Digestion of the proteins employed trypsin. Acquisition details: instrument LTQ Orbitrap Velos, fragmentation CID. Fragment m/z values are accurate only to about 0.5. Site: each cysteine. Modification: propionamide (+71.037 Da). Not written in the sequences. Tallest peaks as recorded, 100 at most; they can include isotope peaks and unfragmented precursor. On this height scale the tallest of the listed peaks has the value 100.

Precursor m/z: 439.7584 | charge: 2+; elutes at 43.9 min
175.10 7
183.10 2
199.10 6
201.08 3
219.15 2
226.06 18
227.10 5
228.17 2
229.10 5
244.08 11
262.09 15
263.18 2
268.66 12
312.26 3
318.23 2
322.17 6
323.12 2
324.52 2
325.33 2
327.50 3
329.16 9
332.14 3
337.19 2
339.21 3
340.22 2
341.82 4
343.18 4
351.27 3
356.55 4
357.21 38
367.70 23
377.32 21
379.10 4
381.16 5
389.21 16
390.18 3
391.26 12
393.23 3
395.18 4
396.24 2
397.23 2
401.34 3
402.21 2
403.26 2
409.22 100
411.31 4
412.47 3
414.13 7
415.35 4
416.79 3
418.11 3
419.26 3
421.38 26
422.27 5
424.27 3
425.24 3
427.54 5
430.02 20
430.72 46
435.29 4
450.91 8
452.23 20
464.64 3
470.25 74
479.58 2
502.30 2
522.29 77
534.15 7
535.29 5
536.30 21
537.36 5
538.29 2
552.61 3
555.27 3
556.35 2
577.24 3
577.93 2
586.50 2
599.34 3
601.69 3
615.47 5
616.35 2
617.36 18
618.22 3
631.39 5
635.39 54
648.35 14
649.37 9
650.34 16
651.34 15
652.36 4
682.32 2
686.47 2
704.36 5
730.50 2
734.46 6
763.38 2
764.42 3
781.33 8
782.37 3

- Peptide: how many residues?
  8 residues long.

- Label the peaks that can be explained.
  175.10 → y1 +R
262.09 → y2 +S
409.22 → y3 +F
522.29 → y4 +L
635.39 → y5 +L
734.46 → y6 +V
367.70 → y6++
244.08 → b3 +GSV
357.21 → b4 +L
470.25 → b5 +L
617.36 → b6 +F
704.36 → b7 +S
391.26 → y3-H2O
226.06 → b3-H2O
339.21 → b4-H2O
452.23 → b5-H2O
599.34 → b6-H2O
686.47 → b7-H2O
430.72 → precursor-H2O++
618.22 → b6 13C

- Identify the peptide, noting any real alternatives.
  GSVLLFSR
Confidence: 99%

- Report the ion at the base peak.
  You are looking at y3 at m/z 409.22, which corresponds to the last 3 residues (FSR), charge 1+.

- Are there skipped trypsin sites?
  Count: 0.